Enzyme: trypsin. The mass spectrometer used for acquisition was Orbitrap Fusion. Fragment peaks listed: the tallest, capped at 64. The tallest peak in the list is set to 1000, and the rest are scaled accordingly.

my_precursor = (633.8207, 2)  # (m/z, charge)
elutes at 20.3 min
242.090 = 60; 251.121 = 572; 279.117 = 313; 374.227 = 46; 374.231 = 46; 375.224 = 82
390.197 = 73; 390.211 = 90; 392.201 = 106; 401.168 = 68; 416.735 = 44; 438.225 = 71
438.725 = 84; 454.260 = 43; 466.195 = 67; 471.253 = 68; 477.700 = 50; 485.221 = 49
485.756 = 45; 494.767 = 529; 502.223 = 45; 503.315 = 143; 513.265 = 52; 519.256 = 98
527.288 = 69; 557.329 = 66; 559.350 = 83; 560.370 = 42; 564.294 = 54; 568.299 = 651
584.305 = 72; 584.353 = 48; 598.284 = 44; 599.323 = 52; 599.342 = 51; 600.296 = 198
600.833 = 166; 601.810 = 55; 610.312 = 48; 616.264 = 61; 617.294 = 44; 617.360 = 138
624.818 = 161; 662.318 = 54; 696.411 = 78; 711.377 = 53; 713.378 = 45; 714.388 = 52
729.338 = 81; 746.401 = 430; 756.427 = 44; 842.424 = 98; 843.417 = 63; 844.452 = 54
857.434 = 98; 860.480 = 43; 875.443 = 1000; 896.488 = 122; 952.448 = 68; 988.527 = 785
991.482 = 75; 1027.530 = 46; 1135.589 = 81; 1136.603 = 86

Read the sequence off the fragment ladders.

Precursor m/z 633.8207, charge 2+, neutral mass 1265.627 Da.

With water plus a proton (19.018) as the starting point, the y ladder from the C-terminus reads:
y? 375.224: +356.206 = residues left unassigned
y? 503.315: +128.091 = K
y? 617.360: +114.045 = N
y? 746.401: +129.041 = E
y? 875.443: +129.042 = E
y? 988.527: +113.084 = L/I
y? 1135.589: +147.062 = F
Subtract the last y ion from the whole peptide (MH+): 131.05 = M

We read the b series from the N-terminus, starting from a proton (1.007):
b2 279.117: +278.110 = a gap (could be D + Y, or F + M, in either order)
b3 392.201: +113.084 = L/I
b? 991.482: +599.281 = residues left unassigned
From: last b ion; to: whole peptide (MH+ - H2O); difference: 257.14 = a gap (could be E + K, or R + T, in either order)

Between the cleavages of b 991.482 and y 375.224, by the precursor mass: 99.06 = V

These singly charged ions give only part of the sequence: MFLEENKV(257.14 Da). Read L as L or I.

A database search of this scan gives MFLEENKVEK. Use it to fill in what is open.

257.14 = EK (calculated 257.138)
Total: 1265.633 Da calculated, 1265.627 Da from the precursor.

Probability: 99%
Annotation: y7 at 875.443; y8 at 988.527; y9 2+ at 568.299; a2 at 251.121; y8 2+ at 494.767; y6 at 746.401; b2 at 279.117; parent-H2O 2+ at 624.818; y4 at 503.315; y5 at 617.360; b3 at 392.201; y7-H2O at 857.434; y3 at 375.224; y9 at 1135.589; b8 at 991.482; y7 2+ at 438.225; ENKV internal at 471.253; y5-H2O at 599.342; y8-H2O 2+ at 485.756